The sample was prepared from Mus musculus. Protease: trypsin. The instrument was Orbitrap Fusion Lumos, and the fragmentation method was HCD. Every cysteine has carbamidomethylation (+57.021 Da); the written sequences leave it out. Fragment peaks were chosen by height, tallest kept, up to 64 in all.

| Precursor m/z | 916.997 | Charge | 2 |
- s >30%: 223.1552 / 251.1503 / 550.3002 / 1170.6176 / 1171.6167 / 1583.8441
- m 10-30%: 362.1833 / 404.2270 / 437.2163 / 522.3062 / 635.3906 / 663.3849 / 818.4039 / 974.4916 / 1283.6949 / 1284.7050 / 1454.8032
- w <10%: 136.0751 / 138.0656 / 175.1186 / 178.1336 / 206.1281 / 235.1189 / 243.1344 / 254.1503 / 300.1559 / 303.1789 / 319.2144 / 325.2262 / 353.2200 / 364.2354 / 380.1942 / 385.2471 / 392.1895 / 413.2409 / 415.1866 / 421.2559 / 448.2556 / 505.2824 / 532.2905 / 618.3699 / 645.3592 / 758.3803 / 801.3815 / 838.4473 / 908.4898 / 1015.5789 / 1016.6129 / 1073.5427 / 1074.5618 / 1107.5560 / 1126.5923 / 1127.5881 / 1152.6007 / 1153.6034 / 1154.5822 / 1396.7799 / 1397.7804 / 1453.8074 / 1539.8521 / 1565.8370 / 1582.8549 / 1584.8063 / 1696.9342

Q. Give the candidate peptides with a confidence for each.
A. HLEGLLPVGVPTTDTQR
Conf.: 0.99

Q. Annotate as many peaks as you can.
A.
ion	m/z
y1	175.1186
a2	223.1552
internal LE	243.1344
b2	251.1503
internal PVG	254.1503
internal LEG	300.1559
y2	303.1789
internal PVGV	353.2200
b3-H2O	362.1833
b3	380.1942
y3	404.2270
internal LEGL	413.2409
internal PTTD	415.1866
b8-H2O^2+	421.2559
b4	437.2163
a5	522.3062
b5-H2O	532.2905
b5	550.3002
a6	635.3906
b6	663.3849
y7-NH3	801.3815
y7	818.4039
p-NH3^2+	908.4898
y9	974.4916
y11-H2O	1152.6007
y11	1170.6176
y11 isotope	1171.6167
y12	1283.6949
y13	1396.7799
y14	1453.8074
y15-NH3	1565.8370
y15	1582.8549

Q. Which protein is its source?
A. Sodium-coupled neutral amino acid transporter 3 (Slc38a3, Q9DCP2), residues 18 to 34.

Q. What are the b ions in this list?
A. b2, b3, b4, b5 and b6.

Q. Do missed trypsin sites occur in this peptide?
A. No missed cleavages.

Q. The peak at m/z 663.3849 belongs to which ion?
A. m/z 663.3849 corresponds to b6, i.e. the first 6 residues (HLEGLL), charge 1+.